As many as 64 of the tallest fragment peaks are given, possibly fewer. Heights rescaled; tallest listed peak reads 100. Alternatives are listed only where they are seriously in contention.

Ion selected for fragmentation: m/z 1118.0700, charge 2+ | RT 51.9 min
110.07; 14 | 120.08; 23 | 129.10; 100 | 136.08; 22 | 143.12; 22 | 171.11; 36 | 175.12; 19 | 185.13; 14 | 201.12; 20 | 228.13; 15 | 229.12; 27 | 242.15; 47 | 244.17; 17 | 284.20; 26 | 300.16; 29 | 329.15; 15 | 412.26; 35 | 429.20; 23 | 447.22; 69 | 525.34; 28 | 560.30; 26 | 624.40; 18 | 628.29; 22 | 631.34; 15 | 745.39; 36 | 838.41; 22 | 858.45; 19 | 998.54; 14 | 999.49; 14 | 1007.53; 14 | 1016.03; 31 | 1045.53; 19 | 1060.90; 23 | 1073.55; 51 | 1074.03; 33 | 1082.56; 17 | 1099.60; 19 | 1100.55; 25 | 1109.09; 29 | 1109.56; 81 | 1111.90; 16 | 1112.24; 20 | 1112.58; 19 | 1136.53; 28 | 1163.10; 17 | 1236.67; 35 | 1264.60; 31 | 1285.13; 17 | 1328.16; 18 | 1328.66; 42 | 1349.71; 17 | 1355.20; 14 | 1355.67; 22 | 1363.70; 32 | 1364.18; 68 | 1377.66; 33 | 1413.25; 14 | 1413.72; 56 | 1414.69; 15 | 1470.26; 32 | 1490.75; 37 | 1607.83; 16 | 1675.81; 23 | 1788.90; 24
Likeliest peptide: DLAEQAEELHQLINALKNDA
Estimated confidence: near certain
Close rivals: none found
PTMs: none; Theoretical neutral mass: 2234.1179 Da; Mass error: +3.4 ppm; Intensity explained: 49%; Bond coverage: 14 of 19; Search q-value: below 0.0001
Peak assignments:
ion	m/z
immonium H	110.07
int. LA	185.13
a2	201.12
int. IN	228.13
b2	229.12
int. QL	242.15
b3	300.16
int. AEQ	329.15
int. LINA	412.26
b4	429.20
y4	447.22
y5	560.30
b6	628.29
y6	631.34
y7	745.39
b15²⁺	838.41
y8	858.45
b18-NH3²⁺	1007.53
b18²⁺	1016.03
b19²⁺	1073.55
y10	1099.60
prec-NH3²⁺	1109.56
b10	1136.53
y11	1236.67
b11	1264.60
b12	1377.66
b13	1490.75
y14	1607.83
b15	1675.81
b16	1788.90

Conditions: Species listed for the study: Nitratidesulfovibrio vulgaris str. Hildenborough and Methanococcus maripaludis S2. Sample conditions: material: whole cells; medium: CCMA medium, anaerobic, 37 °C; time: stationary phase. Proteins were subjected to digestion with trypsin. These are HCD spectra acquired on Orbitrap Exploris 480.